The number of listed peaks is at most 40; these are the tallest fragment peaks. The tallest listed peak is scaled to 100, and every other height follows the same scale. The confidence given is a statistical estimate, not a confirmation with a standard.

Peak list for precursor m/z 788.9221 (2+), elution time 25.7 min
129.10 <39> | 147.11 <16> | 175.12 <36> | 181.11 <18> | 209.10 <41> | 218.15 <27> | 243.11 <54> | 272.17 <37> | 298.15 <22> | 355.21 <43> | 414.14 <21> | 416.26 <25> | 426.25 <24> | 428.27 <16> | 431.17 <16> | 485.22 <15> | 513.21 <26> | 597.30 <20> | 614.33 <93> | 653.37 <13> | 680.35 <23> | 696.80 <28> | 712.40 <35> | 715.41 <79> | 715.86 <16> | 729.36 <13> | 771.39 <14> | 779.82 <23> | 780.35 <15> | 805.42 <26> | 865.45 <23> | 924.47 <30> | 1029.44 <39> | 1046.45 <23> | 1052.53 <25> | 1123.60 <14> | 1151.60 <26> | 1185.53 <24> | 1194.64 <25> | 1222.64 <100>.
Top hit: ILVDRDPDGAVAHAK [confident, 99%]
Molecular formula: C68H113N21O22
Matched intensity: 40%
Bond coverage: 7 of 14
Protein: DNA polymerase delta catalytic subunit (Pold1, P52431)
Taxon: Mus musculus
Ions assigned: 129.10: y1-H2O; 147.11: y1; 218.15: y2; 355.21: y3; 426.25: y4; 653.37: y7; 680.35: b13++; 712.40: b6; 715.86: b14++; 865.45: y9; 924.47: b8; 1052.53: b10; 1123.60: a11; 1151.60: b11; 1194.64: a12; 1222.64: b12
Likely also present: AGNMGVGMEDGERPR (2+, m/z 788.35): 175.12: y1; 243.11: b3; 272.17: y2; 428.27: y3; 431.17: b5; 614.33: y5; 729.36: y6

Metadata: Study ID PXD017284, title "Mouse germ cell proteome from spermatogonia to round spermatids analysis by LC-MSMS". Taxonomy: Mus musculus. Conditions of this sample: material: male germ cells; time: round spermatids; fraction: fraction 1. The sample was digested using trypsin. The mass spectrometer used was Q Exactive HF, with HCD as the fragmentation method.